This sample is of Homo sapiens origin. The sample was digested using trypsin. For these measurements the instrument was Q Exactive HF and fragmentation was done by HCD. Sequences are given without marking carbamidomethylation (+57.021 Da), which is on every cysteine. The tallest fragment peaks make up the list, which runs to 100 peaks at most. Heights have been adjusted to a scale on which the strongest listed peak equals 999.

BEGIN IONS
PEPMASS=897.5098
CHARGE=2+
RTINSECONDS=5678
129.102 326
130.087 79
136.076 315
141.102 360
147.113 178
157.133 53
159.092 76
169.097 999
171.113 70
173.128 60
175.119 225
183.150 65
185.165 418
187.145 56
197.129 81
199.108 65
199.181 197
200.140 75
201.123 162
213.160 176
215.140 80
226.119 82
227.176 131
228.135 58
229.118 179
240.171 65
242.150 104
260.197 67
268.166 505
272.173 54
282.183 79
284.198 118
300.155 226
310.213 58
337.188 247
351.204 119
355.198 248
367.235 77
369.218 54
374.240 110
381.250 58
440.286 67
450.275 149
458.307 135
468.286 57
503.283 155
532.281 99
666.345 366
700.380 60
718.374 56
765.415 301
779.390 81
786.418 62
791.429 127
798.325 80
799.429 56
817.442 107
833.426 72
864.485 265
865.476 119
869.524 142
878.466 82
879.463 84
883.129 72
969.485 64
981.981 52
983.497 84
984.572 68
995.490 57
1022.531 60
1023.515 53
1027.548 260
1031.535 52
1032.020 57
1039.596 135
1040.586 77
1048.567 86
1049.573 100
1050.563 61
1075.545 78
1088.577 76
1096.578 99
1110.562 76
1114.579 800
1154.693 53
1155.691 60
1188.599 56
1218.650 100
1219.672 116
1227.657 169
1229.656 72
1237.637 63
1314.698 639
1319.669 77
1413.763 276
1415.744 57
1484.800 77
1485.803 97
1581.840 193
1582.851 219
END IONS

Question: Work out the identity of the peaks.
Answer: [(147.113, "y1 +K"), (260.197, "y2 +L"), (374.240, "y3 +N"), (503.283, "y4 +E"), (666.345, "y5 +Y"), (765.415, "y6 +V"), (864.485, "y7 +V"), (1027.548, "y8 +Y"), (1114.579, "y9 +S"), (1227.657, "y10 +I"), (1314.698, "y11 +S"), (1413.763, "y12 +V"), (1484.800, "y13 +A"), (1581.840, "y14 +P"), (791.429, "y14^2"), (213.160, "b2 +VI"), (310.213, "b3 +P"), (381.250, "b4 +A"), (129.102, "y1-18"), (130.087, "y1-17"), (1096.578, "y9-18"), (185.165, "a2"), (268.166, "internal PAV"), (282.183, "internal IPA"), (355.198, "internal PAVS"), (468.286, "internal PAVSI"), (136.076, "immonium Y"), (1485.803, "y13 isotope"), (1582.851, "y14 isotope")]

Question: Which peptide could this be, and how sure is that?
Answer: {"VIPAVSISYVVYENLK": 0.99}